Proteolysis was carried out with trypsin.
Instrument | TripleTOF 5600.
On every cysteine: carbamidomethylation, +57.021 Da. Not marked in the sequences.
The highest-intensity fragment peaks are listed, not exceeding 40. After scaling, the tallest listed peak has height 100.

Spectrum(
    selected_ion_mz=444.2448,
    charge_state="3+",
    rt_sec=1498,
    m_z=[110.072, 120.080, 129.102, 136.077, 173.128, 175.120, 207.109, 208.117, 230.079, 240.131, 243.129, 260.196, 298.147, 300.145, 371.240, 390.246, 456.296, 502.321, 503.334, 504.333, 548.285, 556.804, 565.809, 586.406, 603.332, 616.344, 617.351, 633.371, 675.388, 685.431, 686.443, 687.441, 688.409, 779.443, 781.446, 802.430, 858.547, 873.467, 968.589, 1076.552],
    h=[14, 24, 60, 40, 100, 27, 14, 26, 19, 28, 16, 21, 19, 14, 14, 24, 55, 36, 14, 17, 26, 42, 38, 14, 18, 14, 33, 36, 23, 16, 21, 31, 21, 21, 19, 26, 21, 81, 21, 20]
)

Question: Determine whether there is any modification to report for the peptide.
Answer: No, there is none to report.

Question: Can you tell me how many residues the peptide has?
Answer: Length: 12 residues.

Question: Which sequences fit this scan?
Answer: SLEKANADLELK (0.99)

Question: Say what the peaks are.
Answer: 173.128 -> a(2) | 873.467 -> y(8) | 129.102 -> y(1)-H2O | 556.804 -> y(10)-H2O 2+ | 565.809 -> y(10) 2+ | 502.321 -> y(4) | 617.351 -> y(5) | 802.430 -> y(7) | 260.196 -> y(2)

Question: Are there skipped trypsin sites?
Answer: 1 left uncut: after K4.